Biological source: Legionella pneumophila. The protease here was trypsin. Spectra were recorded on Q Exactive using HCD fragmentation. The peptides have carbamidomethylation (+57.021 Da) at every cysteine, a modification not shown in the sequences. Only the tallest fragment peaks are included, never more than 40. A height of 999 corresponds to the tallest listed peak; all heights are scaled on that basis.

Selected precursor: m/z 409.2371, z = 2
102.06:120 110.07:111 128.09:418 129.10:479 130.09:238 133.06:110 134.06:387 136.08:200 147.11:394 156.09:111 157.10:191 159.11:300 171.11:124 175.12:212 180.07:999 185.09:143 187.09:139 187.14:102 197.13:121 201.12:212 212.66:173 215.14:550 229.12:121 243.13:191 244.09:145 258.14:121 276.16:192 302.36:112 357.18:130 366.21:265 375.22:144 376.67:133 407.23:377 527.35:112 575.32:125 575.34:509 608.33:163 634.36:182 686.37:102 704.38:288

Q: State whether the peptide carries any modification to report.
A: No, nothing to report.

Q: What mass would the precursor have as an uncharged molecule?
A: 816.460 Da. Working: subtract the proton mass 1.00728 from the m/z, then multiply by 2.

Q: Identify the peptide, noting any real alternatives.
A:
  LESLVEK (near certain, 99%)

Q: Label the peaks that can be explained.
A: 102.06: Imm-E, 129.10: y1-H2O, 130.09: y1-NH3, 147.11: y1, 215.14: a2, 243.13: b2, 258.14: y2-H2O, 276.16: y2, 375.22: y3, 575.34: y5, 686.37: y6-H2O, 704.38: y6

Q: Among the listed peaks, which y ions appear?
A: y1, y2, y3, y5 and y6.

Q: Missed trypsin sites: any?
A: No missed cleavages.

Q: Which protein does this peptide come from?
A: Chaperone protein DnaK (dnaK, O32482), residues 305 to 311 (other genes whose proteins hold it: 1).